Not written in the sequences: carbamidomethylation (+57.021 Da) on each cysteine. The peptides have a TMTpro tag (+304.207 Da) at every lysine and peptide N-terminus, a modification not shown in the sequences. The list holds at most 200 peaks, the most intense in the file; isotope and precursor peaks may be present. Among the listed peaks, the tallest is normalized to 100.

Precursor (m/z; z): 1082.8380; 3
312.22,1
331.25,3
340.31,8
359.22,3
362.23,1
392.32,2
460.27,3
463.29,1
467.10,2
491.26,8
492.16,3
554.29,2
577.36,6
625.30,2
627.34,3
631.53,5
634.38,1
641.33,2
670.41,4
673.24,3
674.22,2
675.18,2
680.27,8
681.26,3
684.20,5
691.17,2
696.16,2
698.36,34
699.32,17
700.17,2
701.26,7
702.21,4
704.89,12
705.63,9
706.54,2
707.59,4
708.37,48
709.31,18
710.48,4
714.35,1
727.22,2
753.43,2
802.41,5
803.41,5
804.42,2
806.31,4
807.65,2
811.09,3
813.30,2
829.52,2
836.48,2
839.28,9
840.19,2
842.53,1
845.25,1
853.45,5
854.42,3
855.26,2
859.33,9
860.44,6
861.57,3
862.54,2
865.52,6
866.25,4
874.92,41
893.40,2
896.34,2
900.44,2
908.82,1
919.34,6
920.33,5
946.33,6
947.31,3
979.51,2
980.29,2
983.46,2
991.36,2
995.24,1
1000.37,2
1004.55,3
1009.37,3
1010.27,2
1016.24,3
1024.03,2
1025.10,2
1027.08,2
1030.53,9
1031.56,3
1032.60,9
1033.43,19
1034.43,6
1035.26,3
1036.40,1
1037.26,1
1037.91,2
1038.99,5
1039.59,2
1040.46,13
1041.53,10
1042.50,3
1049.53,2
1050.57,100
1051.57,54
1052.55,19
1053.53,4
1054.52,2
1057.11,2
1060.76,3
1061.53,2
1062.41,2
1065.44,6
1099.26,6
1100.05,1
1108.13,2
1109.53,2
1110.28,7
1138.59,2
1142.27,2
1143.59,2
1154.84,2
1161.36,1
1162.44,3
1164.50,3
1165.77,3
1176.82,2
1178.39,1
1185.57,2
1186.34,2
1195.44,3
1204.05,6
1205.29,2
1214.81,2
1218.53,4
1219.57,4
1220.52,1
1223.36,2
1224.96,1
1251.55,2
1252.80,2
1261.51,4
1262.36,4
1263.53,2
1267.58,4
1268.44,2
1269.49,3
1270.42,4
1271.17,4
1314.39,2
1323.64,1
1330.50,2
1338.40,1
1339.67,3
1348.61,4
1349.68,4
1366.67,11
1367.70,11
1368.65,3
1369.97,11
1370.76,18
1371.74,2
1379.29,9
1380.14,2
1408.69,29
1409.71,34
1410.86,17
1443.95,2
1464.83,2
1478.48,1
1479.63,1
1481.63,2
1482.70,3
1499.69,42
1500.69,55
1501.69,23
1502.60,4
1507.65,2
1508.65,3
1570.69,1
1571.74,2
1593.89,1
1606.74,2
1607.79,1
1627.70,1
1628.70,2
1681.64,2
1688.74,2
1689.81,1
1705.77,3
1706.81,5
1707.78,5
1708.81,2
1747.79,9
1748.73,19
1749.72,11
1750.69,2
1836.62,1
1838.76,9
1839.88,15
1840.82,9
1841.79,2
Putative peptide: SAGGMPGGMPGGFPGGGAPPSGGASSGPTIEEVD, probability 0.90
Modifications: only the fixed ones
Formula: C131[13C]7H213N35[15N]2O49S2
Explained intensity: 34%
Backbone bonds with an ion: 13 of 33
Protein: Heat shock cognate 71 kDa protein (HSPA8, P11142)
Protein positions: 613-646
Taxon: Homo sapiens
Measured neutral mass: 3245.492 Da
Order not shown by the fragments: A2-G4, P6-M9, P10-G12, P14-G17, P19-S21, G22-A24, P28-I30, E31-D34
Peak labels:
m/z 1050.57: b9
m/z 1051.57: b9 isotope
m/z 708.37: b5
m/z 1499.69: y16
m/z 1408.69: b13
m/z 1033.43: y10
m/z 709.31: b5 isotope
m/z 704.89: b13(2+)
m/z 1838.76: y21
m/z 1747.79: b18
m/z 859.33: y8
m/z 839.28: b17(2+)
m/z 491.26: y4
m/z 1034.43: y10 isotope
m/z 577.36: b4
m/z 860.44: y8 isotope
m/z 802.41: y7
m/z 1261.51: b12
m/z 1262.36: b12 isotope
m/z 1218.53: y13
m/z 1219.57: y13 isotope
m/z 492.16: y4 isotope
m/z 392.32: b1
m/z 1481.63: y16-H2O

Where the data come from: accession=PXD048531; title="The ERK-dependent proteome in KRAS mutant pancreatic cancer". Source species: Homo sapiens. Proteins were cut into peptides with trypsin. Acquired on Orbitrap Fusion Lumos with CID. Fragment tolerance: 0.5 m/z.